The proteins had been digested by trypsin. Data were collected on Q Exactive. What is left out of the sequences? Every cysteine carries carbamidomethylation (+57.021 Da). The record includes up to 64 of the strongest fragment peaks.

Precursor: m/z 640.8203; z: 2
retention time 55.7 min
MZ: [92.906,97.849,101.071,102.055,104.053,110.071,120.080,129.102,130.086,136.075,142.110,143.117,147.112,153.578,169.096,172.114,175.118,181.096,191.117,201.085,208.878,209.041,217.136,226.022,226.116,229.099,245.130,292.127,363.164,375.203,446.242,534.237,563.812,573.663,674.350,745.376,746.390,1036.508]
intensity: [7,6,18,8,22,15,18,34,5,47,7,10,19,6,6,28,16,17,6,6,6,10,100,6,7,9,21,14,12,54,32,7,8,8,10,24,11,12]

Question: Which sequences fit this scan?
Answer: MIYQALDAPMK (very high)

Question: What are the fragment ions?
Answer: 101.071 (imm. Q), 104.053 (imm. M), 129.102 (y1-H2O), 130.086 (y1-NH3), 136.075 (imm. Y), 147.112 (y1), 169.096 (internal AP), 217.136 (a2), 229.099 (internal PM), 245.130 (b2), 292.127 (internal YQ), 363.164 (internal YQA), 375.203 (y3), 446.242 (y4), 674.350 (y6), 1036.508 (y9)

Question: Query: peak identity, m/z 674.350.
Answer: m/z: 674.350 | Ion: y6 | Description: the last 6 residues (LDAPMK), charge 1+